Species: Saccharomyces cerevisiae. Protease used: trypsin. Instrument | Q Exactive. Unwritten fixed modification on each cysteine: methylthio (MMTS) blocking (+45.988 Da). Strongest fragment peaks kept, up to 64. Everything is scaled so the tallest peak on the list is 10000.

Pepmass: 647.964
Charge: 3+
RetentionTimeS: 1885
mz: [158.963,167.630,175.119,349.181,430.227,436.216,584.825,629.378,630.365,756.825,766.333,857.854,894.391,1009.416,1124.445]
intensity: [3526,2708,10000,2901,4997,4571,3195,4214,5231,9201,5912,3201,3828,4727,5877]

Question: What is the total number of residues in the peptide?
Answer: Its length is 17 residues.

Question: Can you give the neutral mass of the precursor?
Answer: 1940.870 Da [(m/z − 1.00728) × 3].

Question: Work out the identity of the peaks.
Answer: 175.119 (y1 +R), 349.181 (y3 +SS), 436.216 (y4 +S), 766.333 (y7 +SNE), 894.391 (y8 +Q), 1009.416 (y9 +D), 1124.445 (y10 +D), 756.825 (y13^2 +PYK), 857.854 (y15^2 +SD), 430.227 (b4)

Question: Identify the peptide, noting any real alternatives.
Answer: KVSDPYKDDQSNESSSR
Reliability: 99%

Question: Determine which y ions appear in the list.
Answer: y1, y3, y4, y7, y8, y9, y10, y13 and y15.

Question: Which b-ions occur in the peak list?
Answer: b4.

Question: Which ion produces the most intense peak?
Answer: The ion y1 accounts for m/z 175.119: the last residue (R), charge 1+.

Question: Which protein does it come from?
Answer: Intermembrane lipid transfer protein VPS13 (VPS13, Q07878), residues 2443 to 2459.